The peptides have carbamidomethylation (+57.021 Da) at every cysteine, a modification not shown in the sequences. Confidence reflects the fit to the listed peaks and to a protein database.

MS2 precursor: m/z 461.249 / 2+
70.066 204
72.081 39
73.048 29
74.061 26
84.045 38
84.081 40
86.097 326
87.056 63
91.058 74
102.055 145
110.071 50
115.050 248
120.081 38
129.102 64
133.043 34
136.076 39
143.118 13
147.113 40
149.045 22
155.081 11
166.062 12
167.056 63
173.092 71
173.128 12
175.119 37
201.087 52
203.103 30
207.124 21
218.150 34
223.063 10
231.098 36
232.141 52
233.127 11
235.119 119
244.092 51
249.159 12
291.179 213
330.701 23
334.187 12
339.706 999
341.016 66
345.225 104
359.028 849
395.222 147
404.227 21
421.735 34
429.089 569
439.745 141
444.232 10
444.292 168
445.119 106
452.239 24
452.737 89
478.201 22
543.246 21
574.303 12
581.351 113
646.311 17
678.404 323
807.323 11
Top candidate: [Carbamyl]-AEPHVLGR
Probability correct: 99%
Alternatives: none found
Modifications: carbamylation on the N-terminus | Matched intensity: 58% | Backbone bonds with an ion: 7 of 7 | Protein: MAX gene-associated protein (MGA, Q8IWI9) | Organism: Homo sapiens | Neutral mass: 920.483 Da | Residues whose order the peaks leave open: none
What each peak is: y6²⁺ at 339.71; immonium L/I at 86.10; y6 at 678.40; b1 at 115.05; y5²⁺ at 291.18; immonium P at 70.07; y4 at 444.29; y7-H2O²⁺ at 395.22; immonium E at 102.06; internal PH at 235.12; y5 at 581.35; y3 at 345.23; p-NH3²⁺ at 452.74; a1 at 87.06; y2 at 232.14; b2 at 244.09; immonium H at 110.07; immonium V at 72.08; immonium E-H2O at 84.05; y1 at 175.12; p-H2O²⁺ at 452.24; b4 at 478.20; y7²⁺ at 404.23; internal PH-CO at 207.12; internal PHV at 334.19

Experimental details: Taxonomy: Homo sapiens. The sample: strain: U2OS; treatment: untreated; time: 0 h; extract: His10-SUMO-2 conjugate purification (denaturing). Peptides were generated by digestion with trypsin. Fragmentation type: HCD.